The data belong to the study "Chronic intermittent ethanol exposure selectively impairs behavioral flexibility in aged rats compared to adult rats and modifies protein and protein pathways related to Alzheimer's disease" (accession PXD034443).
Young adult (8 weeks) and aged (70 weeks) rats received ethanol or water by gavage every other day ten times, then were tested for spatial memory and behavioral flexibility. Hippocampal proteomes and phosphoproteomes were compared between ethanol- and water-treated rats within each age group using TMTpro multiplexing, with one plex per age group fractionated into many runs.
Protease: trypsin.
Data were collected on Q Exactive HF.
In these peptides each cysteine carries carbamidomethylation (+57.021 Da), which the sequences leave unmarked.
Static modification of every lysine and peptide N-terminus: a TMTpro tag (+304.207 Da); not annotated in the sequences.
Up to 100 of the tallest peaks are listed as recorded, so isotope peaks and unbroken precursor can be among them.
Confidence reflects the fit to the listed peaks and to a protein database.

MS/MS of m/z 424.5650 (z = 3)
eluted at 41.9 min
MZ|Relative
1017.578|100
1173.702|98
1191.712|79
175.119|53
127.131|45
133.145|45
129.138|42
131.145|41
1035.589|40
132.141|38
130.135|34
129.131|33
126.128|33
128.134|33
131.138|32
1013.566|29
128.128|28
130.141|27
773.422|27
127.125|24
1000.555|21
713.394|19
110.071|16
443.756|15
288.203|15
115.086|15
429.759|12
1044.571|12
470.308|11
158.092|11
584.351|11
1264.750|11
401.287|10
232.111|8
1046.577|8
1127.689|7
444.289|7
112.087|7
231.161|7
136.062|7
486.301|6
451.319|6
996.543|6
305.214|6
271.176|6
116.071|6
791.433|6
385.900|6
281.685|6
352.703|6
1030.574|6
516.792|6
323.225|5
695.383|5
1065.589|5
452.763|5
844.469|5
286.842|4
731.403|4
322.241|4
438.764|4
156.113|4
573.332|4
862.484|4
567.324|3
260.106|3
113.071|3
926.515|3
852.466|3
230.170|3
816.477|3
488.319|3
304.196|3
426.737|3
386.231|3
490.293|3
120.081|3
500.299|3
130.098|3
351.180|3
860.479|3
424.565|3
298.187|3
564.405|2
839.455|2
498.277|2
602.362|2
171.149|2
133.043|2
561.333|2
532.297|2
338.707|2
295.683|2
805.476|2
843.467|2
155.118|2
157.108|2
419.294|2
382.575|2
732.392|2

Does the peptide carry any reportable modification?
Yes. On the peptide: phosphorylation on S4.

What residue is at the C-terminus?
Arginine (R).

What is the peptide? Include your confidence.
RENS(ph)LLR
Estimated probability: 0.99
Could also be: none close

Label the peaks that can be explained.
mz,ion
112.087,immonium R-NH3
126.128,reporter
127.125,reporter
127.131,reporter
128.128,reporter
128.134,reporter
129.131,reporter
129.138,reporter
130.135,reporter
130.141,reporter
131.138,reporter
131.145,reporter
132.141,reporter
133.145,reporter
157.108,y1-H2O
158.092,y1-NH3
175.119,y1
231.161,b1^2+
271.176,y2-NH3
288.203,y2
295.683,b2^2+
305.214,cleaved tag
352.703,b3^2+
401.287,y3
424.565,p^3+
443.756,b5-H3PO4^2+
470.308,y4-H3PO4
500.299,b6-H3PO4^2+
573.332,b2-NH3
584.351,y5-H3PO4
713.394,y6-H3PO4
773.422,b4-H3PO4

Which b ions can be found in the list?
b1, b2 and b3.

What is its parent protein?
Connector enhancer of kinase suppressor of ras 2 (Cnksr2, Q9Z1T4), residues 464 to 470.